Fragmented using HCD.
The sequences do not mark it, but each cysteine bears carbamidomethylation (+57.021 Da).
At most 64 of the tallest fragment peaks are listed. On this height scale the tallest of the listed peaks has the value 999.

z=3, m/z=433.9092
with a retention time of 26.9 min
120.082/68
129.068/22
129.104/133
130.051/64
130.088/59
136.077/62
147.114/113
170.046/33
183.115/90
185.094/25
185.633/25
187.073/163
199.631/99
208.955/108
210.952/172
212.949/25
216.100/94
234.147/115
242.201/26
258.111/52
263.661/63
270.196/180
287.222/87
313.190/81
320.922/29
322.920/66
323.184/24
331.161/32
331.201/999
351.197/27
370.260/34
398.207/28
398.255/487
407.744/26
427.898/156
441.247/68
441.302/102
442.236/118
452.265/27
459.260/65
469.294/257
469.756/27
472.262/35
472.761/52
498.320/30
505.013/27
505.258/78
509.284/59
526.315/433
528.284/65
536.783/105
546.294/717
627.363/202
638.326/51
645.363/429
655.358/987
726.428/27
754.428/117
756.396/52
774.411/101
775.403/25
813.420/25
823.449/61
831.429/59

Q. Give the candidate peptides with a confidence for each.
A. RIQAGEVSQPSK
ID confidence: very strong, 99%

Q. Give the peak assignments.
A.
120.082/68 unknown
129.068/22 int. AG
129.104/133 y1-H2O
130.051/64 unknown
130.088/59 y1-NH3
136.077/62 unknown
147.114/113 y1
170.046/33 unknown
183.115/90 unknown
185.094/25 int. PS
185.633/25 unknown
187.073/163 int. GE
199.631/99 b3^2
208.955/108 unknown
210.952/172 unknown
212.949/25 unknown
216.100/94 int. SQ
234.147/115 y2
242.201/26 a2
258.111/52 int. AGE
263.661/63 b5^2
270.196/180 b2
287.222/87 unknown
313.190/81 y3-H2O
320.922/29 unknown
322.920/66 unknown
323.184/24 y6^2
331.161/32 unknown
331.201/999 y3
351.197/27 unknown
370.260/34 a3
398.207/28 unknown
398.255/487 b3
407.744/26 unknown
427.898/156 unknown
441.247/68 y4-H2O
441.302/102 unknown
442.236/118 y4-NH3
452.265/27 b4-NH3
459.260/65 y4
469.294/257 b4
469.756/27 unknown
472.262/35 unknown
472.761/52 unknown
498.320/30 a5
505.013/27 unknown
505.258/78 unknown
509.284/59 b5-NH3
526.315/433 b5
528.284/65 y5-H2O
536.783/105 unknown
546.294/717 y5
627.363/202 a6
638.326/51 b6-NH3
645.363/429 y6
655.358/987 b6
726.428/27 a7
754.428/117 b7
756.396/52 y7-H2O
774.411/101 y7
775.403/25 unknown
813.420/25 y8-H2O
823.449/61 b8-H2O
831.429/59 y8

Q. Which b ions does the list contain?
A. b2, b3, b4, b5, b6 and b7.